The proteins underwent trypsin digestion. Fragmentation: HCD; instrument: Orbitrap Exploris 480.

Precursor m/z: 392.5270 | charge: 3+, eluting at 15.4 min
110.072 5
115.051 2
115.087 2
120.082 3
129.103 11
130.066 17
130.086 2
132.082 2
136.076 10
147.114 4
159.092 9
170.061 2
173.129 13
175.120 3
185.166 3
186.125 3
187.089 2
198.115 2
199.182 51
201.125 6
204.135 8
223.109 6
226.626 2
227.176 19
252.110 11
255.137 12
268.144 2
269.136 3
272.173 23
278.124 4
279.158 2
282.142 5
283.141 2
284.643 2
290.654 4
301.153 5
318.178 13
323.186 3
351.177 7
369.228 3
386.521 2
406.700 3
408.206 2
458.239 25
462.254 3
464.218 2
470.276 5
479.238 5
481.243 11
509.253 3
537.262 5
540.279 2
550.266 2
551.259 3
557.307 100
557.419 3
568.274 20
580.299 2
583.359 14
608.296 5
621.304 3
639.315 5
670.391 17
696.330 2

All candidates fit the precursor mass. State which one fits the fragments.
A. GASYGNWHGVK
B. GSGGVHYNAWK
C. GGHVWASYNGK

The answer is C. Matched b and y fragment ions: 1 for A, 1 for B and 13 for C.

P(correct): 99%
Interpreted peaks: imm H 110.072, b2 115.051, y1-H2O 129.103, y1-NH3 130.086, imm Y 136.076, y1 147.114, imm W 159.092, y2-H2O 186.125, y2 204.135, b3 252.110, b5++ 269.136, y5++ 284.643, y3-NH3 301.153, y3 318.178, a4 323.186, b4 351.177, precursor-H2O+++ 386.521, y4-NH3 464.218, y4 481.243, b5 537.262, y5-H2O 550.266, y10-NH3++ 551.259, y5 568.274, a6 580.299, b6 608.296, y6-H2O 621.304, y6 639.315